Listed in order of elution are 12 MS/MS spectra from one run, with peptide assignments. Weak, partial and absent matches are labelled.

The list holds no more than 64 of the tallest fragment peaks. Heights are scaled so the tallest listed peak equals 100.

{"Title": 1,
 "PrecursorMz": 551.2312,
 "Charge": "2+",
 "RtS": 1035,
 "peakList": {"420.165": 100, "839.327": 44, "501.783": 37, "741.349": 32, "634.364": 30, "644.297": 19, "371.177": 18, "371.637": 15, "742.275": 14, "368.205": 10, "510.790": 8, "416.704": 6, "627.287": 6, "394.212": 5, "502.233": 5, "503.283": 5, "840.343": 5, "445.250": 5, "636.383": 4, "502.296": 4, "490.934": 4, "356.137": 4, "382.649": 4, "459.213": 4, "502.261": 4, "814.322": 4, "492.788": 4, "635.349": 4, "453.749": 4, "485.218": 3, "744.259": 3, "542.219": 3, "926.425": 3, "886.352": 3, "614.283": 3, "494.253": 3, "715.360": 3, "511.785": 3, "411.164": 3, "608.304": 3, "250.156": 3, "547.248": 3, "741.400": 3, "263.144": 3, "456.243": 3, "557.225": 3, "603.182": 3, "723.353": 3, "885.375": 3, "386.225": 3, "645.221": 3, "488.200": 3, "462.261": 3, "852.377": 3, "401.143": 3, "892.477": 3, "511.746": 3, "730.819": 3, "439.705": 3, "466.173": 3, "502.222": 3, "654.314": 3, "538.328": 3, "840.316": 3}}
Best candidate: YVPPSS[+79.9663]TDR
Match confidence: long shot
Alternative assignments: YVPPS[+79.9663]STDR (long shot); YVPPSST[+79.9663]DR (long shot)
Explained peaks (top candidate):
ion	m/z
y7-H3PO4++	371.18
y6++	371.64
y7-H2O++	411.16
y7++	420.17
y5-H3PO4	547.25
y6-H3PO4	644.30
y5	645.22
y7-H3PO4	741.35
y6	742.28
y7	839.33

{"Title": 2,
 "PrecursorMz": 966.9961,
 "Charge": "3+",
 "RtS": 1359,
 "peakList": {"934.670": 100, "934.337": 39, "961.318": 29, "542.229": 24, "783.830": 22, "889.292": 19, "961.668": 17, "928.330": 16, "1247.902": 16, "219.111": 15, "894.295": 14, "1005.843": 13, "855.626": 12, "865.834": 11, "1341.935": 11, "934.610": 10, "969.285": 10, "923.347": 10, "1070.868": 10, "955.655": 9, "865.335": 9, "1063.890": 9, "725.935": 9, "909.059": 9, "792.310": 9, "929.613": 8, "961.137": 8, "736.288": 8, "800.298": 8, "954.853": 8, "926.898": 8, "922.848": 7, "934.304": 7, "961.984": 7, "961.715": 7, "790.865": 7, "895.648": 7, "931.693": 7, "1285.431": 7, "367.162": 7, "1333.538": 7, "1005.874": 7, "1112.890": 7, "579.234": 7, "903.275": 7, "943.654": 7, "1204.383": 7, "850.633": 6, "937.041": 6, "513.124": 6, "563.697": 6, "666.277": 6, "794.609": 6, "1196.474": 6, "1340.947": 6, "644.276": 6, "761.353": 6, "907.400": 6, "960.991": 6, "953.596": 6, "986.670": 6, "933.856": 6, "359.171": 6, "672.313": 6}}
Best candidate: AFGESST[+79.9663]ES[+79.9663]DEEEEEGC[+57.0215]GHTHC[+57.0215]VR
Match confidence: toss-up
Alternative assignments: AFGESS[+79.9663]TES[+79.9663]DEEEEEGC[+57.0215]GHTHC[+57.0215]VR (long shot); AFGES[+79.9663]STES[+79.9663]DEEEEEGC[+57.0215]GHTHC[+57.0215]VR (long shot)
Explained peaks (top candidate):
ion	m/z
b2	219.11
y9++	542.23
b6	579.23
y5	672.31
b8	889.29
y22+++	894.30
precursor-H3PO4+++	934.34
precursor-H3PO4+++ isotope	934.67
precursor-H2O+++	960.99
precursor-NH3+++	961.32
y16++	1005.84
y19++	1204.38
y20++	1247.90

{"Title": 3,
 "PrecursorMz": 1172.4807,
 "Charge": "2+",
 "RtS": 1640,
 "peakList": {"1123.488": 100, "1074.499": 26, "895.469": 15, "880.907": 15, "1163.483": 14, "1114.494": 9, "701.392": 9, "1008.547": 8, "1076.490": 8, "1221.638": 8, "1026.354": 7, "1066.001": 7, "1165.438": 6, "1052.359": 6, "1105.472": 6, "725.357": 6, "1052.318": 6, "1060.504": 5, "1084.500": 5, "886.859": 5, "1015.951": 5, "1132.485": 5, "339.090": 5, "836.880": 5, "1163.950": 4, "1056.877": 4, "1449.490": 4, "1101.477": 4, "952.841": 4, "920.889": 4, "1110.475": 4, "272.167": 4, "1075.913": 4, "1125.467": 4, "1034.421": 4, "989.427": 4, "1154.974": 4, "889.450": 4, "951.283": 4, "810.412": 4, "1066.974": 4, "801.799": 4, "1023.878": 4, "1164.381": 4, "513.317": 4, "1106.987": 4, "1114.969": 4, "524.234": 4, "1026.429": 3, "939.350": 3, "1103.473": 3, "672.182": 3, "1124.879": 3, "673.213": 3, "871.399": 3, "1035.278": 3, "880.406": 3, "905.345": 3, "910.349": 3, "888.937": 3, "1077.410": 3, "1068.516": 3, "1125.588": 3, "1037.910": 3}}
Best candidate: TNSS[+79.9663]DSERS[+79.9663]PDLGHSTQIPR
Match confidence: toss-up
Alternative assignments: TNS[+79.9663]SDSERS[+79.9663]PDLGHSTQIPR (long shot); TNSSDS[+79.9663]ERS[+79.9663]PDLGHSTQIPR (long shot); T[+79.9663]NSSDSERS[+79.9663]PDLGHSTQIPR (long shot)
Explained peaks (top candidate):
ion	m/z
y2	272.17
y4	513.32
b6	672.18
y6	701.39
y14++	836.88
y15-H2O++	871.40
y15++	880.41
y16-H3PO4++	888.94
y8	895.47
y9	1008.55
y18-H3PO4++	1015.95
b9-H3PO4	1026.35
precursor-H3PO4++	1123.49
precursor-H2O++	1163.48
precursor-NH3++	1163.95
b12	1449.49

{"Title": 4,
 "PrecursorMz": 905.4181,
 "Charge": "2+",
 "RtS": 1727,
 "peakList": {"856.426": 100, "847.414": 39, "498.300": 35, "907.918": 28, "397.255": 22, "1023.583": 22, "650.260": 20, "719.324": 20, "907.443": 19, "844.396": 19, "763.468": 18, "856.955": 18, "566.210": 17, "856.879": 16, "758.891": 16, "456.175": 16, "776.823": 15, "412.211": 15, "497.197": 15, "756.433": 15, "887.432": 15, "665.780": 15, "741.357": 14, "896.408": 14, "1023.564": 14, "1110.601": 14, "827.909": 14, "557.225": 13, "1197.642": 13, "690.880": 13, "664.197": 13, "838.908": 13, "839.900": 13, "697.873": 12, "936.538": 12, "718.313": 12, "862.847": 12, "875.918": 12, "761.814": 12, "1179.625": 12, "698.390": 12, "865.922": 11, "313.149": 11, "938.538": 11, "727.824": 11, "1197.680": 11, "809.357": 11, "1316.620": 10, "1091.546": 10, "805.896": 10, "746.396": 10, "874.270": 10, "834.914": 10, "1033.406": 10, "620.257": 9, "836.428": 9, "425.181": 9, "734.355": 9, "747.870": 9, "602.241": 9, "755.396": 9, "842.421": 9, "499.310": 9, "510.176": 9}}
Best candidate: SDDS[+79.9663]KSSSPELVTHLK
Match confidence: very likely
Alternative assignments: S[+79.9663]DDSKSSSPELVTHLK (long shot); SDDSKS[+79.9663]SSPELVTHLK (long shot)
Explained peaks (top candidate):
ion	m/z
y3	397.26
y4	498.30
b6-H3PO4	602.24
y13-H3PO4++	697.87
y14-H3PO4++	755.40
precursor-H3PO4++	856.43
b8	874.27
precursor-H2O++	896.41
y8	936.54
y9	1023.58
y10	1110.60
y11-H2O	1179.63
y11	1197.64

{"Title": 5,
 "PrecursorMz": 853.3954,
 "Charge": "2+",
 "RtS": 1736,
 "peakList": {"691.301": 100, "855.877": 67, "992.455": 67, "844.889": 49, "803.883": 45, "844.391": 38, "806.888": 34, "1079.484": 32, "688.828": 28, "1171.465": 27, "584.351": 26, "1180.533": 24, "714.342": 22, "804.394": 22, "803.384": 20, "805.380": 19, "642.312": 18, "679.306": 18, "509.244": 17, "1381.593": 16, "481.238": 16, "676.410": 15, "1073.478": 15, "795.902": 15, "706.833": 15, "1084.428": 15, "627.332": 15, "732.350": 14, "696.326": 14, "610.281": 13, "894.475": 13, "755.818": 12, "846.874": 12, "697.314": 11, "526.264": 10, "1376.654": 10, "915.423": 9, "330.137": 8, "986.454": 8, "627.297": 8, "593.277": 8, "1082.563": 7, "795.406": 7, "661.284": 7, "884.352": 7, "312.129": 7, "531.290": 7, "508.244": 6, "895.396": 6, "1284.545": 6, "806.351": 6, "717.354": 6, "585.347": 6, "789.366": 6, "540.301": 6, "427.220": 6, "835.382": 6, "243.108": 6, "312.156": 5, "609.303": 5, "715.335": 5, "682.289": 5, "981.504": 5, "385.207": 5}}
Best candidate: QNSPVTSPGSS[+79.9663]PLAQR
Match confidence: very likely
Alternative assignments: QNSPVTSPGS[+79.9663]SPLAQR (long shot)
Explained peaks (top candidate):
ion	m/z
b2	243.11
b3-H2O	312.13
b3	330.14
int(SPVT)	385.21
b5-H2O	508.24
b5	526.26
y5	584.35
b6-H2O	609.30
b6-NH3	610.28
y13++	688.83
b7-H2O	696.33
b7-NH3	697.31
b7	714.34
y14++	732.35
y15++	789.37
precursor-H2O++	844.39
precursor-NH3++	844.89
y9-H3PO4	894.48
y8	895.40
y10-H3PO4	981.50
y9	992.46
y10	1079.48
y11-H3PO4	1082.56
y11	1180.53
y13	1376.65

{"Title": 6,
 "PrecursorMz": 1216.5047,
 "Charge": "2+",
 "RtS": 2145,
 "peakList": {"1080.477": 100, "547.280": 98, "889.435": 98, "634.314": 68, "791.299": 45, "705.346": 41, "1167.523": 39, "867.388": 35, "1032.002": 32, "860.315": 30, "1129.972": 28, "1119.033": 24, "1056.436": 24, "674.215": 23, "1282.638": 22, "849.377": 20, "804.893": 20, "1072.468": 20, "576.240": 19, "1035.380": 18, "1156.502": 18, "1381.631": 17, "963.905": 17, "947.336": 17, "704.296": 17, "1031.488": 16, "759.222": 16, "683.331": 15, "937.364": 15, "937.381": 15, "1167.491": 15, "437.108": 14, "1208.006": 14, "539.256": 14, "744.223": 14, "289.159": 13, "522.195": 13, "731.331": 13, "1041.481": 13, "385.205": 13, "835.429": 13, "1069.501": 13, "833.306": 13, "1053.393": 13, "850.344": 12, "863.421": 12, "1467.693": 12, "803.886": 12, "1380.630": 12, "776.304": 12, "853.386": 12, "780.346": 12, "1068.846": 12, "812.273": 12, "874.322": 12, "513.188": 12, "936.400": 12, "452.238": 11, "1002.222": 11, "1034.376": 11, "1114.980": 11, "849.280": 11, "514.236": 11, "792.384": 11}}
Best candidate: SSPGDS[+79.9663]PSAVSPNLS[+79.9663]PSASPTSSR
Match confidence: toss-up
Alternative assignments: SSPGDSPSAVS[+79.9663]PNLS[+79.9663]PSASPTSSR (long shot); SSPGDSPS[+79.9663]AVSPNLS[+79.9663]PSASPTSSR (long shot); SS[+79.9663]PGDSPSAVSPNLS[+79.9663]PSASPTSSR (long shot)
Explained peaks (top candidate):
ion	m/z
int(PGDS[+79.9663])	437.11
b6-H3PO4	513.19
y5	547.28
y6	634.31
y7	705.35
y8	792.38
b10-H3PO4	867.39
y9	889.44
b10-H2O	947.34
b11-H2O	1034.38
y10	1056.44
y22-H3PO4++	1080.48
precursor-H3PO4++	1167.52
precursor-NH3++	1208.01
y13-H3PO4	1282.64
y13	1380.63
y13 isotope	1381.63

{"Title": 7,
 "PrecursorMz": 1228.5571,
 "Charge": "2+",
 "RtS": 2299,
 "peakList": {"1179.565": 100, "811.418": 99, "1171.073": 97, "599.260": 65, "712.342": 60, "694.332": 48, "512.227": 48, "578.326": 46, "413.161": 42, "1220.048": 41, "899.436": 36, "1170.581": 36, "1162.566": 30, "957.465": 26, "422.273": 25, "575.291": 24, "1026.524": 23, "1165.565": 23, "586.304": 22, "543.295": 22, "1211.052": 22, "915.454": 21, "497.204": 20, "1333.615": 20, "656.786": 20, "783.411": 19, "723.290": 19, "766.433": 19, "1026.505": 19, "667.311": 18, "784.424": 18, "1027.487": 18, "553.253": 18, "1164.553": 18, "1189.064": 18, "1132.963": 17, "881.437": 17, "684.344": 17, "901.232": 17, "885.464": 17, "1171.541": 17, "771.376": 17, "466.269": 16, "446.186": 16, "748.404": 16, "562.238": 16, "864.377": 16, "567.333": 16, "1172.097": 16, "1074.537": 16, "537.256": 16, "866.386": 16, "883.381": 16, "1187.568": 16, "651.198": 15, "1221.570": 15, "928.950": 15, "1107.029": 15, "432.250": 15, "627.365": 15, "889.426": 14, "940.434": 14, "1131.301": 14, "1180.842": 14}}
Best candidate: HGSMVSLVSGASGYS[+79.9663]ATSTSSFKK
Match confidence: toss-up
Alternative assignments: HGSMVSLVSGAS[+79.9663]GYSATSTSSFKK (long shot); HGSMVSLVS[+79.9663]GASGYSATSTSSFKK (long shot); HGSMVSLVSGASGYSATSTSS[+79.9663]FKK (long shot)
Explained peaks (top candidate):
ion	m/z
b4	413.16
y3	422.27
b5	512.23
y5-H2O	578.33
b6	599.26
b14++	667.31
a7	684.34
b7-H2O	694.33
b7	712.34
a8	783.41
y7	784.42
b8	811.42
y17-NH3++	864.38
y8	885.46
b11	1026.51
precursor-H3PO4++	1179.57
precursor-NH3++	1220.05
b14	1333.62

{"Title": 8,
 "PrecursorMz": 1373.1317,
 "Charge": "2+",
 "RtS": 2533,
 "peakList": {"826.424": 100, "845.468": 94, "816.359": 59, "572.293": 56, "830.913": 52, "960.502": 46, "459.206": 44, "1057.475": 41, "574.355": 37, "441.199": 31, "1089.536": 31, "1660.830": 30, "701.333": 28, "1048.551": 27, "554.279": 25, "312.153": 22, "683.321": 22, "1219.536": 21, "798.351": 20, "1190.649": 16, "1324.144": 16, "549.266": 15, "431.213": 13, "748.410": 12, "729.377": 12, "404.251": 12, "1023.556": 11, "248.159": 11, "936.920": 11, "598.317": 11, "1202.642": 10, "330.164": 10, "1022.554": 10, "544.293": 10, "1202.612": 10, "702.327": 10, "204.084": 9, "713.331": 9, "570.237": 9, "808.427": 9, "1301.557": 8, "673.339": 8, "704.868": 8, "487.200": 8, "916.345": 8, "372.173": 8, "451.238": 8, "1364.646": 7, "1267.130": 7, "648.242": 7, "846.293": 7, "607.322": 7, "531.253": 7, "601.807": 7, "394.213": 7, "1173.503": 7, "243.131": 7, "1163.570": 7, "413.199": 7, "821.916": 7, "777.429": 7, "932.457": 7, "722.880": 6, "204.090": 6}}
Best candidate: T[+79.9663]PTPST[+79.9663]PGDTQPNTPAPVPPAEDGIK
Match confidence: long shot
Alternative assignments: T[+79.9663]PT[+79.9663]PSTPGDTQPNTPAPVPPAEDGIK (long shot); T[+79.9663]PTPS[+79.9663]TPGDTQPNTPAPVPPAEDGIK (long shot); T[+79.9663]PTPSTPGDTQPNT[+79.9663]PAPVPPAEDGIK (long shot)
Explained peaks (top candidate):
ion	m/z
y7	729.38
y8-H2O	808.43
y8	826.42
b9-H3PO4	916.35
y10	1022.55
y10 isotope	1023.56
y12	1190.65
precursor-H3PO4++	1324.14

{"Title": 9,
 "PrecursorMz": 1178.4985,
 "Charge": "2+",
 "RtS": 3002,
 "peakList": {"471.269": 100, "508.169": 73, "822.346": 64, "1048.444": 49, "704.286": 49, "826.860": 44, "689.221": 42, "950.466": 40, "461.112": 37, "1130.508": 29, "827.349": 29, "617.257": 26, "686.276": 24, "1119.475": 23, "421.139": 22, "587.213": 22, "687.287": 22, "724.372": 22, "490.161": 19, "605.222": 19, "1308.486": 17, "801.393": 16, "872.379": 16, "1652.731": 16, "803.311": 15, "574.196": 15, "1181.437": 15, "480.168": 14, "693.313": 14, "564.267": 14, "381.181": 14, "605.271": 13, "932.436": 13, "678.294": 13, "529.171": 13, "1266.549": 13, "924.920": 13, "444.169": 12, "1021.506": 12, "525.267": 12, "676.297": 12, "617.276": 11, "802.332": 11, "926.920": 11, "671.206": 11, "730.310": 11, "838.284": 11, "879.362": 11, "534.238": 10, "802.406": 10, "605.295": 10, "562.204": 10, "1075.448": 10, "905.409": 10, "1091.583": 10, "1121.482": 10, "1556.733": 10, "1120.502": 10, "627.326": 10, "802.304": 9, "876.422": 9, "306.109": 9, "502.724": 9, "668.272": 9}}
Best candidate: SAM[+15.9949]DSPVPASMFAPEPSS[+79.9663]PGAAR
Match confidence: very likely
Alternative assignments: SAM[+15.9949]DSPVPASMFAPEPS[+79.9663]SPGAAR (long shot)
Explained peaks (top candidate):
ion	m/z
b3	306.11
b4	421.14
b5-CH4SO	444.17
y5	471.27
b5-H2O	490.16
b5	508.17
int(PASMF)	534.24
b6-H2O	587.21
b6	605.22
int(PASMFA)	605.27
y7-H3PO4	627.33
a7	676.30
b7-H2O	686.28
b7	704.29
y8-H3PO4	724.37
y8	822.35
y16++	826.86
b9	872.38
y18++	924.92
y10-H3PO4	950.47
y11-H3PO4	1021.51
y10	1048.44
y11	1119.48
y12	1266.55
y16	1652.73

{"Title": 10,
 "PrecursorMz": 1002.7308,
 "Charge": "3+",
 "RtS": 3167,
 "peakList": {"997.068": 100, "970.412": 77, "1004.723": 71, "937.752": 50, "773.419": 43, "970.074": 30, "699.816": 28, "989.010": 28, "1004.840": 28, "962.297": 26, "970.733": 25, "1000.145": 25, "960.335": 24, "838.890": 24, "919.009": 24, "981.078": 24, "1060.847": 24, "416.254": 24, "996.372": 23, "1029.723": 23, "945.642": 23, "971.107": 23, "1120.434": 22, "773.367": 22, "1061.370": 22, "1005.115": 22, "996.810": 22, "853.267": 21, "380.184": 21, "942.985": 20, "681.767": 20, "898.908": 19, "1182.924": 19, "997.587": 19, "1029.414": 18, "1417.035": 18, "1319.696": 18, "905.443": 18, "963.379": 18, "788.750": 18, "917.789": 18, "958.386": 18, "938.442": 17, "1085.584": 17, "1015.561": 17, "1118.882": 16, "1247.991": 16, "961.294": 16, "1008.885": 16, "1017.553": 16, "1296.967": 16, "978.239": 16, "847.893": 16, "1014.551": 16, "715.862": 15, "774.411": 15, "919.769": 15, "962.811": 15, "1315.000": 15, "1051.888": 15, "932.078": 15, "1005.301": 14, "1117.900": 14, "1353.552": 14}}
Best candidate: HLES[+79.9663]S[+79.9663]DEDEKMDEESAQIEEVLQR
Match confidence: very likely
Explained peaks:
ion	m/z
b3	380.18
y3	416.25
y12++	715.86
y13++	773.37
y6	773.42
b12++	788.75
y14++	838.89
b13++	853.27
b14++	917.79
b15++	961.29
precursor-H3PO4+++	970.07
precursor-H3PO4+++ isotope	970.41
b16++	996.81
precursor-NH3+++	997.07
y8	1014.55
y8 isotope	1015.56
b17++	1060.85
y9	1085.58

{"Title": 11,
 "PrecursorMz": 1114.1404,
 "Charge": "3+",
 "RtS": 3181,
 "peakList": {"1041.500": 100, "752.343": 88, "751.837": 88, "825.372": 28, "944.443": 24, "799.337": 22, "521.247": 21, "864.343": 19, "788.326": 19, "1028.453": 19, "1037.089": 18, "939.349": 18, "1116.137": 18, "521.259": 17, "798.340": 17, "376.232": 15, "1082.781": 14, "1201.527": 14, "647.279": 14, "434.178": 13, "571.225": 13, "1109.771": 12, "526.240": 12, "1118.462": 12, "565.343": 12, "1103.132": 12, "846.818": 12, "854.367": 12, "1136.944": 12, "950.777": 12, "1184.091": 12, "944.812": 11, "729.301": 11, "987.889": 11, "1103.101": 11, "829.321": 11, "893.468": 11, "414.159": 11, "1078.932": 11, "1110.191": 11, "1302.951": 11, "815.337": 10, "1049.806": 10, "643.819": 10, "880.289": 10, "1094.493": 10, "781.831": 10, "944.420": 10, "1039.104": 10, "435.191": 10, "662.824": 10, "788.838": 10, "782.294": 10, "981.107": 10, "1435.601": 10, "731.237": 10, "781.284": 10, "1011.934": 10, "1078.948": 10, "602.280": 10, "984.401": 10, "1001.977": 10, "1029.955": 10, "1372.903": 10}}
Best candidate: [+42.0106]-ASSSGSS[+79.9663]PRPAPDENEFPFGC[+57.0215]PPTVC[+57.0215]QDPK
Match confidence: long shot
Alternative assignments: [+42.0106]-ASSS[+79.9663]GSSPRPAPDENEFPFGC[+57.0215]PPTVC[+57.0215]QDPK (long shot); [+42.0106]-ASS[+79.9663]SGSSPRPAPDENEFPFGC[+57.0215]PPTVC[+57.0215]QDPK (long shot); [+42.0106]-AS[+79.9663]SSGSSPRPAPDENEFPFGC[+57.0215]PPTVC[+57.0215]QDPK (long shot)
Explained peaks (top candidate):
ion	m/z
b5-H2O	414.16
y9++	521.26
y5	647.28
y13++	751.84
y13++ isotope	752.34
y14++	825.37
b9	939.35
y8	944.44
y9	1041.50
y10	1201.53

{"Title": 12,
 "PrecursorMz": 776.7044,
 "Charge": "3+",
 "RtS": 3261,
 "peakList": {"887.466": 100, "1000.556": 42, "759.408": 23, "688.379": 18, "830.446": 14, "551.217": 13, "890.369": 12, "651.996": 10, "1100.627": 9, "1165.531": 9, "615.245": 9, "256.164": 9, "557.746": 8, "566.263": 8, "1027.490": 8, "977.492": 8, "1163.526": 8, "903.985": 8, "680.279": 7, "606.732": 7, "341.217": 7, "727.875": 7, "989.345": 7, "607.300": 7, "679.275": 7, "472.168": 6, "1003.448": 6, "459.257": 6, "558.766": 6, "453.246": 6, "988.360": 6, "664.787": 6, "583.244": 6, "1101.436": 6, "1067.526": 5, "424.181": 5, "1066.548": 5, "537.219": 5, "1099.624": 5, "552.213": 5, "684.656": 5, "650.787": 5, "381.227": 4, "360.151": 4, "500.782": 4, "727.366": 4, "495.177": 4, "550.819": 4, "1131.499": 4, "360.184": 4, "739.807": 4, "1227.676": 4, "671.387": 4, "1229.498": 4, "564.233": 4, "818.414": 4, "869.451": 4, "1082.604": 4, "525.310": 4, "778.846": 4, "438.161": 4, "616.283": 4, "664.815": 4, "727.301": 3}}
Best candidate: YLM[+15.9949]AS[+79.9663]DPNLQVLGAAYIQHK
Match confidence: near certain
Explained peaks:
ion	m/z
int(LQV)	341.22
int(PNLQ)	453.25
y9++	500.78
y4	525.31
b6-H3PO4	679.28
y18+++	684.66
y5	688.38
y6	759.41
y7	830.45
y8	887.47
b8-H3PO4	890.37
y17-H3PO4++	903.99
y18-H3PO4++	977.49
b8	988.36
y9	1000.56
b9-H3PO4	1003.45
y10-NH3	1082.60
y10	1099.62
b9	1101.44
b10-H3PO4	1131.50
y11	1227.68
b10	1229.50

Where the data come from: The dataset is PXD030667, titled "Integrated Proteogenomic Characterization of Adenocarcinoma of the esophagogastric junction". Origin (species): Homo sapiens. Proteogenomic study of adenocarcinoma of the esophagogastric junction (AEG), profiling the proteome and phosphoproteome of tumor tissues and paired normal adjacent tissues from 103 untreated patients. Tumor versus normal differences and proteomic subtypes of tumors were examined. Tissue ground in liquid nitrogen, Triton X-100 lysis, TCA precipitation, trypsin digestion; IMAC phosphopeptide enrichment for phosphoproteome; nanoElute nanoLC on 25 cm C18 column, timsTOF Pro in PASEF mode. Digestion was done with trypsin.